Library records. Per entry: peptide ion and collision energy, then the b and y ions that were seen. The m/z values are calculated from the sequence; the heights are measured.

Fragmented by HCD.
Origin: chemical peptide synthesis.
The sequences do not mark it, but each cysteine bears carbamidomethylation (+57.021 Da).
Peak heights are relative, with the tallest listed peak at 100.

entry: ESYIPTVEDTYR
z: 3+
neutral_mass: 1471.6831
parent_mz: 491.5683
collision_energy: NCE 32
M/Z RA Ion
175.119 48.0 y1
217.082 10.4 b2
338.182 16.9 y2
380.145 55.9 b3
439.230 23.4 y3
490.738 23.4 y8^2+
493.229 41.6 b4
547.280 2.6 y9^2+
554.257 44.2 y4
590.282 3.9 b5
683.299 100.0 y5
691.330 6.5 b6
782.368 40.3 y6
883.416 26.0 y7
980.468 5.2 y8

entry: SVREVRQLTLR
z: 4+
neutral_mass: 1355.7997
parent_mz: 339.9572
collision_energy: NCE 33
M/Z RA Ion
175.119 100.0 y1
187.108 3.0 b2
288.203 100.0 y2
343.209 6.0 b3
364.214 38.0 b6^2+
389.251 22.0 y3
390.907 13.0 y9^3+
393.751 3.0 y6^2+
423.930 14.0 y10^3+
428.243 30.0 b7^2+
443.285 8.0 y7^2+
484.785 7.0 b8^2+
502.335 4.0 y4
507.806 9.0 y8^2+
571.320 5.0 b5

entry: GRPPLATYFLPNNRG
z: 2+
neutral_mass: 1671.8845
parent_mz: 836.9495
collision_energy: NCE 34
M/Z RA Ion
214.130 70.0 b2
557.279 35.0 y5
670.363 10.0 y6
721.383 11.0 b13^2+
730.388 72.0 y13^2+
799.434 20.0 b14^2+
808.439 15.0 y14^2+
817.432 15.0 y7
980.495 17.0 y8
1003.536 16.0 b9
1081.542 21.0 y9
1116.620 40.0 b10
1152.580 20.0 y10
1265.664 14.0 y11
1362.716 23.0 y12
1459.769 100.0 y13

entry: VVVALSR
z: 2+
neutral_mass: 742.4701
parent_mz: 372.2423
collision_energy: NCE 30
M/Z RA Ion
175.119 13.0 y1
199.144 30.0 b2
262.151 4.0 y2
298.213 2.0 b3
375.235 11.0 y3
446.272 35.0 y4
545.341 100.0 y5
644.409 12.0 y6

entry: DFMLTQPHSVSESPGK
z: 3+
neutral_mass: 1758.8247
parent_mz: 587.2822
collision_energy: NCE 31
M/Z RA Ion
147.113 8.7 y1
204.134 6.5 y2
263.103 91.3 b2
301.187 43.5 y3
388.219 17.4 y4
394.143 21.7 b3
464.230 19.6 y9^2+
507.227 4.3 b4
512.757 82.6 y10^2+
517.262 2.2 y5
576.786 4.3 y11^2+
604.294 15.2 y6
627.310 52.2 y12^2+
683.852 65.2 y13^2+
703.362 8.7 y7
749.372 58.7 y14^2+
790.394 30.4 y8
927.453 13.0 y9
1024.506 100.0 y10
1152.564 2.2 y11
1253.612 6.5 y12

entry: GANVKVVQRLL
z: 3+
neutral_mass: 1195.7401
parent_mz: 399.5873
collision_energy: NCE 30
M/Z RA Ion
129.066 36.0 b2
132.102 3.0 y1
243.109 9.0 b3
245.186 4.0 y2
314.711 3.0 y5^2+
342.177 7.0 b4
401.287 17.0 y3
428.292 55.0 y7^2+
470.272 2.0 b5
477.827 16.0 y8^2+
529.346 66.0 y4
534.848 48.0 y9^2+
569.341 11.0 b6
570.367 3.0 y10^2+
628.414 85.0 y5
727.482 100.0 y6
855.577 48.0 y7

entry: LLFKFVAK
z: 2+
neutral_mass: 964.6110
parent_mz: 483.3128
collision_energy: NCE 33
M/Z RA Ion
147.113 87.0 y1
218.150 100.0 y2
227.175 22.0 b2
317.218 60.0 y3
374.244 45.0 b3
464.287 56.0 y4
502.339 16.0 b4
592.382 11.0 y5
649.407 37.0 b5
748.476 22.0 b6
819.513 10.0 b7

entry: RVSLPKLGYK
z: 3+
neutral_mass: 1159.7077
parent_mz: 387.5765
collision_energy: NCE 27
M/Z RA Ion
147.113 15.0 y1
240.644 2.0 y4^2+
256.177 4.0 b2
277.176 1.0 b5^2+
310.176 7.0 y2
341.224 3.0 b6^2+
343.209 44.0 b3
353.218 37.0 y6^2+
367.198 23.0 y3
397.766 10.0 b7^2+
426.277 10.0 b8^2+
456.293 100.0 b4
480.282 50.0 y4
507.808 4.0 b9^2+
553.346 2.0 b5
608.377 17.0 y5
681.441 10.0 b6
705.429 24.0 y6

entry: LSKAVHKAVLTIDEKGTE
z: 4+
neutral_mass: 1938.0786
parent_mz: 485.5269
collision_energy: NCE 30
M/Z RA Ion
148.060 13.0 y1
201.123 10.0 b2
249.108 1.0 y2
329.218 4.0 b3
339.651 4.0 y6^2+
382.742 3.0 b7^2+
383.577 6.0 b11^3+
396.193 5.0 y7^2+
400.255 7.0 b4
418.261 7.0 b8^2+
421.271 2.0 b12^3+
434.225 23.0 y4
467.795 21.0 b9^2+
499.324 4.0 b5
513.951 5.0 y14^3+
524.337 18.0 b10^2+
563.267 27.0 y5
574.861 71.0 b11^2+
580.328 4.0 y16^3+
636.383 11.0 b6
678.294 100.0 y6
688.917 2.0 b13^2+
720.888 4.0 y13^2+
753.438 2.0 b14^2+
770.422 3.0 y14^2+
791.378 15.0 y7
835.515 3.0 b8
892.426 2.0 y8
934.583 3.0 b9
1047.667 2.0 b10

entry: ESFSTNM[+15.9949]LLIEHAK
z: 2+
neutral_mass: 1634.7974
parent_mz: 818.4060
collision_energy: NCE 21
M/Z RA Ion
147.113 14.0 y1
218.150 22.0 y2
355.209 34.0 y3
484.251 97.0 y4
593.318 17.0 y10^2+
597.336 71.0 y5
636.834 87.0 y11^2+
710.369 100.0 y12^2+
745.353 15.0 b13^2+
753.885 23.0 y13^2+
813.308 11.0 b7
823.504 34.0 y7
970.539 19.0 y8
1039.476 22.0 b9
1084.582 50.0 y9
1152.561 16.0 b10
1185.630 43.0 y10
1272.662 49.0 y11
1281.603 13.0 b11
1418.662 16.0 b12

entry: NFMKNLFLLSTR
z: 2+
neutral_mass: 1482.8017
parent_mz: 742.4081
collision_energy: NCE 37
M/Z RA Ion
175.119 26.0 y1
262.119 48.0 b2
276.167 7.0 y2
363.199 18.0 y3
393.159 20.0 b3
476.283 19.0 y4
521.254 1.0 b4
546.332 6.0 y9^2+
589.367 26.0 y5
635.297 5.0 b5
736.435 51.0 y6
748.381 1.0 b6
849.519 48.0 y7
963.562 100.0 y8
1091.657 51.0 y9
1222.698 29.0 y10

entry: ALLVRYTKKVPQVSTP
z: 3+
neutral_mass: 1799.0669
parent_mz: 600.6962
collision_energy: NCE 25
M/Z RA Ion
116.071 70.0 y1
185.128 10.0 b2
217.118 18.0 y2
298.213 2.0 b3
304.150 2.0 y3
537.345 2.0 b9^2+
586.879 9.0 b10^2+
628.330 2.0 y6
699.435 5.0 b12^2+
748.969 23.0 b13^2+
751.938 5.0 y13^2+
792.485 28.0 b14^2+
808.480 5.0 y14^2+
843.009 100.0 b15^2+
945.588 1.0 b8

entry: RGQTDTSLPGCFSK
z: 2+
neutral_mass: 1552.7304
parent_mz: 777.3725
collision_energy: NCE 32
M/Z RA Ion
147.113 16.0 y1
234.145 33.0 y2
381.213 21.0 y3
541.244 10.0 y4
558.263 27.0 b5
598.265 7.0 y5
659.311 5.0 b6
695.318 76.0 y6
746.343 19.0 b7
808.402 7.0 y7
859.427 100.0 b8
895.434 2.0 y8
996.482 9.0 y9
1013.501 19.0 b10
1173.532 22.0 b11
1320.600 11.0 b12
1407.632 9.0 b13